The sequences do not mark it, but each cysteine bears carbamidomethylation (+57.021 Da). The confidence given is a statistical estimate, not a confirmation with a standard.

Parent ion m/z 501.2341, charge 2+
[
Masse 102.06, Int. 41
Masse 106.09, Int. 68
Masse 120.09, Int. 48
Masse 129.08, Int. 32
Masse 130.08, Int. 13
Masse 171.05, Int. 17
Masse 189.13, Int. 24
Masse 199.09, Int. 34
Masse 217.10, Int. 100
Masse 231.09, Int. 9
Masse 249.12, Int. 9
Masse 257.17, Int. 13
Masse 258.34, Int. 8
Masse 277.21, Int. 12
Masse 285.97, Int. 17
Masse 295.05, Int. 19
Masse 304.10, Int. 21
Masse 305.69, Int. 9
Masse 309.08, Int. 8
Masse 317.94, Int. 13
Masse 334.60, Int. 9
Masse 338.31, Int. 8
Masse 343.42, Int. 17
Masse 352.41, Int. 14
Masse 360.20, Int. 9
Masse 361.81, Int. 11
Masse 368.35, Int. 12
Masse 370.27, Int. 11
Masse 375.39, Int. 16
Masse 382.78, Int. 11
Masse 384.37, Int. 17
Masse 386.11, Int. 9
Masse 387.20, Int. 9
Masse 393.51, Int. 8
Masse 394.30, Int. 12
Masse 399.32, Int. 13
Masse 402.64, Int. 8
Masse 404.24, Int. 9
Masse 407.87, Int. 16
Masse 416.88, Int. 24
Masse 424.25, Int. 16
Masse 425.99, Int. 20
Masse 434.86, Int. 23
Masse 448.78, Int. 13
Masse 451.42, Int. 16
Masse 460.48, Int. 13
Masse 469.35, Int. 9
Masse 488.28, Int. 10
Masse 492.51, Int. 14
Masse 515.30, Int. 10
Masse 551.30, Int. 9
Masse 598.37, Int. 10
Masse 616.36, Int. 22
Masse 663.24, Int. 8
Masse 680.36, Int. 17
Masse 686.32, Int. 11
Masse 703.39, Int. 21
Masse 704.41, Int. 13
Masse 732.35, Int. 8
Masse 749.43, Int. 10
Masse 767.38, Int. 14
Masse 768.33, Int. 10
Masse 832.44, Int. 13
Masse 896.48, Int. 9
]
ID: KKM(ox)FESES
Estimated confidence: 0.99
Mods: oxidation on M3
Chemical formula: C42H68N10O16S
Calculated mass: 1000.4535 Da
Mass error: +0.1 ppm
Matched intensity: 24%
Bond coverage: 6 of 7
Protein: Troponin I, fast skeletal muscle (Tnni2, P13412)
Neutral mass: 1000.454 Da
Ion assignments: 106.09: y1, 120.09: F immonium, 304.10: y3-H2O, 680.36: b5, 767.38: b6, 492.51: precursor-H2O^2+, 257.17: b2, 749.43: b6-H2O, 598.37: y5, 404.24: b3, 551.30: b4, 896.48: b7, 387.20: b3-NH3, 386.11: b3-H2O

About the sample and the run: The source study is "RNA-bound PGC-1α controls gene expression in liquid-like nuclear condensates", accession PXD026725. organism=Mus musculus. The proteins were cleaved with trypsin. Fragment tolerance: 0.5 m/z.